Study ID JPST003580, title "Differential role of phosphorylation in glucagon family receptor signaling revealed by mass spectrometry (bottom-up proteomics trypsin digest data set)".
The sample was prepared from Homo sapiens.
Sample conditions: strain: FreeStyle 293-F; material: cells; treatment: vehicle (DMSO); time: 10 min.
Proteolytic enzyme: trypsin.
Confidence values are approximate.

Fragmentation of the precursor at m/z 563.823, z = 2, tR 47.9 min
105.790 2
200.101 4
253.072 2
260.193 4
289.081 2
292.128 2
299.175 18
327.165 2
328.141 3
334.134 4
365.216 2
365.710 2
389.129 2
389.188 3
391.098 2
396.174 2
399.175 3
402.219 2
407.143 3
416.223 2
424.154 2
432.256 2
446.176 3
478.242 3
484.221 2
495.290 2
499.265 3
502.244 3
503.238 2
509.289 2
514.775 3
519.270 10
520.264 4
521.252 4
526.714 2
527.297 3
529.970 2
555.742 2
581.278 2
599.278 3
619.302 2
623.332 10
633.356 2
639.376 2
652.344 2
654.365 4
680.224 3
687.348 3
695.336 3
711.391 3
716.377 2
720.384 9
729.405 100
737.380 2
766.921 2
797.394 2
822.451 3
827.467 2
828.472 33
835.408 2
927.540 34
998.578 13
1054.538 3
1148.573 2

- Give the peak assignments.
  519.270 y4, 729.405 y6 +PL, 828.472 y7 +V, 927.540 y8 +V, 998.578 y9 +A, 200.101 b2 +[Carbamidomethyl]-AA, 299.175 b3 +V, 495.290 b5 +VP, 502.244 y4-NH3, 711.391 y6-H2O

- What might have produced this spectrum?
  {"[Carbamidomethyl]-AAVVPLGTWR": "90%"}

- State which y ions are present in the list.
  y4, y6, y7, y8 and y9.

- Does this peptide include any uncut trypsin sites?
  Zero.